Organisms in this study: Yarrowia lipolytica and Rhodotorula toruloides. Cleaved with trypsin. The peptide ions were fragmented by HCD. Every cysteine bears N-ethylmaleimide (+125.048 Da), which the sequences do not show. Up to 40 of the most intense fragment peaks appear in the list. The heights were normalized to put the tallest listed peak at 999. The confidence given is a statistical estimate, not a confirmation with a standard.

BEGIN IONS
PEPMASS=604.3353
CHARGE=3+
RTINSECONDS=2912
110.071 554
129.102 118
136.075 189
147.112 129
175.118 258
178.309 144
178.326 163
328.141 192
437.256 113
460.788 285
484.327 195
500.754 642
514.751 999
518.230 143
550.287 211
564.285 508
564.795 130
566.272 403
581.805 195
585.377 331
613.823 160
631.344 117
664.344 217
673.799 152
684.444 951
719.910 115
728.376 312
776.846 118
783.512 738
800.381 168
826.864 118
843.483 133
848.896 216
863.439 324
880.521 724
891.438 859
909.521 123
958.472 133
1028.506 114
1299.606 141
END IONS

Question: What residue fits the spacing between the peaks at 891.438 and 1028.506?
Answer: The spacing comes out at 137.068. That corresponds to histidine (H), residue mass 137.059.

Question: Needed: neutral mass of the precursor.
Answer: That works out to 1809.984 Da: (m/z − 1.00728) × 3.

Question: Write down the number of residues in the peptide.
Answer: It has 16 residues.

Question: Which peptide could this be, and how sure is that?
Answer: TRDGQLGYHVVTPLVR (confidence 0.99)

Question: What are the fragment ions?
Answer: 110.071 immonium H | 136.075 immonium Y | 175.118 y1+ | 437.256 internal-HVVT | 460.788 y8++ | 484.327 y4+ | 514.751 b9++ | 564.285 b10++ | 585.377 y5+ | 613.823 b11++ | 664.344 b12++ | 684.444 y6+ | 719.910 y13++ | 728.376 b7+ | 783.512 y7+ | 863.439 a8+ | 891.438 b8+ | 1028.506 b9+

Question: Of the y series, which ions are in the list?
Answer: y1, y4, y5, y6, y7, y8 and y13.

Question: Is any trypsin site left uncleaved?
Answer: Yes, 1; the enzyme did not cut after R2.